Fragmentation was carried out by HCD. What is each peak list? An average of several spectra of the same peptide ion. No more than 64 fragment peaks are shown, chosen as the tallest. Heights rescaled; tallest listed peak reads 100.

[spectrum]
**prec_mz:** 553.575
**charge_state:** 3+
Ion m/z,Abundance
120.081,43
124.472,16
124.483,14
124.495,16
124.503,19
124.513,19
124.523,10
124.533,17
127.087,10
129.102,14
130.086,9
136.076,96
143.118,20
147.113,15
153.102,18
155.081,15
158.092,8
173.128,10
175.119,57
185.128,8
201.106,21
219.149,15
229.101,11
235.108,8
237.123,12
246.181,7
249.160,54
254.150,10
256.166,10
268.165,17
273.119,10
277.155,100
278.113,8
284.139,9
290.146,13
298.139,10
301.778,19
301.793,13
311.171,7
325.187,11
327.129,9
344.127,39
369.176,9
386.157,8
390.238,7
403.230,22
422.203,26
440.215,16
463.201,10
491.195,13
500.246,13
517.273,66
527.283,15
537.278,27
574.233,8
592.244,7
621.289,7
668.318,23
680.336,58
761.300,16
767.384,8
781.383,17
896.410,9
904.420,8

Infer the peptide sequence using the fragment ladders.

The precursor ion at m/z 553.575 carries charge 3+, so its neutral mass is 1657.703 Da.

Series: y; read from: C-terminus; start: water plus a proton (19.018):
y1 175.119: +156.101 = R
y2 290.146: +115.027 = D
y3 403.230: +113.084 = L/I
y4 517.273: +114.043 = N
y5 680.336: +163.063 = Y
y6 781.383: +101.047 = T
y7 896.410: +115.027 = D
The gap from the last y ion to the whole peptide (MH+) is 762.30, which corresponds to a gap that this step does not resolve

b series (read from the N-terminus; start 1.007, a proton):
b2 229.101: +228.094 = a gap (could be D + L/I, or E + V, or M + P, or N + N, in either order)
b3 344.127: +115.026 = D
b4 491.195: +147.068 = F
b5 592.244: +101.049 = T

Given the precursor mass, the b ion at 592.244 and the y ion at 896.410 break bonds that are 171.06 apart: a gap (could be G + N, in either order)

Putting the steps together: [228.094]DFT[171.06]DTYNLDR. This is not a full sequence. Leu and Ile weigh the same, so both are written L.

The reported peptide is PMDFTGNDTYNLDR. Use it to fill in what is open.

Gap 228.094 -> PM (228.093)
Gap 171.06 -> GN (171.064)
Peptide mass: 1657.704 Da (calculated).

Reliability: 0.99
Fragment matches:
  175.119 y1
  290.146 y2
  403.230 y3
  517.273 y4
  680.336 y5
  781.383 y6
  896.410 y7
  229.101 b2
  344.127 b3
  491.195 b4
  592.244 b5
  158.092 y1-NH3
  273.119 y2-NH3
  500.246 y4-NH3
  574.233 b5-H2O
  201.106 a2
  463.201 a4
  278.113 internal YN
  120.081 F immonium
  136.076 Y immonium